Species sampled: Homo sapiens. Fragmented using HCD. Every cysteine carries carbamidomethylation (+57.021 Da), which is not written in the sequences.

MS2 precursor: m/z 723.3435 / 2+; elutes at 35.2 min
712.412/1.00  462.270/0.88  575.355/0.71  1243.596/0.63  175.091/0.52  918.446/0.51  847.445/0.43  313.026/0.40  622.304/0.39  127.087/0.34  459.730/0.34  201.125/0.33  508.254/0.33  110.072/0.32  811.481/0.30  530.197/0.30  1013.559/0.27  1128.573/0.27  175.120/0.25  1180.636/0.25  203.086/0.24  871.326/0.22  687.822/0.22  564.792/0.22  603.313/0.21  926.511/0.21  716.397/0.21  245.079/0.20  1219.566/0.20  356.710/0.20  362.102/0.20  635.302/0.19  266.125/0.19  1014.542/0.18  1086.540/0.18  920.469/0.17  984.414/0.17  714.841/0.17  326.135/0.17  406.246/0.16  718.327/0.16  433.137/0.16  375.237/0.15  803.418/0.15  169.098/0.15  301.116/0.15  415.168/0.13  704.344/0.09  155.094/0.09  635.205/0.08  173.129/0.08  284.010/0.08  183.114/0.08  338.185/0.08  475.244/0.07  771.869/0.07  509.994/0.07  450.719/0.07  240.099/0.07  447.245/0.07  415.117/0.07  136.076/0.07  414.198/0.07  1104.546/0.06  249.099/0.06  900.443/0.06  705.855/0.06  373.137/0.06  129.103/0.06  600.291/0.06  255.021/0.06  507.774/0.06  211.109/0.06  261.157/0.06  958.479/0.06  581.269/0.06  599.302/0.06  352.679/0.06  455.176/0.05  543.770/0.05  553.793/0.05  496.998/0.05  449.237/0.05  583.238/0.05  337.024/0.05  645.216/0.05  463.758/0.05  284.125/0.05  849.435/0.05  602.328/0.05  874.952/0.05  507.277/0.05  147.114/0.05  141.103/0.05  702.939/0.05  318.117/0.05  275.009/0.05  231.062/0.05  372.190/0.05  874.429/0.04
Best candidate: AMDDSDVHISSLR
Reliability: 0.99
Matched intensity: 49%; Cleavages seen: 11 of 12; Protein match: WD repeat and SOCS box-containing protein 2 (WSB2, Q9NYS7); Precursor neutral mass: 1444.672 Da
Peak assignments: 110.07: immonium H, 173.13: IS-CO internal, 175.09: a_2+, 175.12: y_1+, 183.11: IS-H2O internal, 201.13: IS internal, 203.09: b_2+, 231.06: DD internal, 318.12: b_3+, 338.19: HIS internal, 356.71: y_6++, 362.10: MDD internal, 375.24: y_3+, 406.25: y_7++, 433.14: b_4+, 462.27: y_4+, 463.76: y_8++, 507.28: y_9++, 507.77: y_9++ isotope, 564.79: y_10++, 575.36: y_5+, 622.30: y_11++, 635.21: b_6+, 687.82: y_12++, 712.41: y_6+, 811.48: y_7+, 871.33: b_8+, 926.51: y_8+, 984.41: b_9+, 1128.57: y_10+, 1243.60: y_11+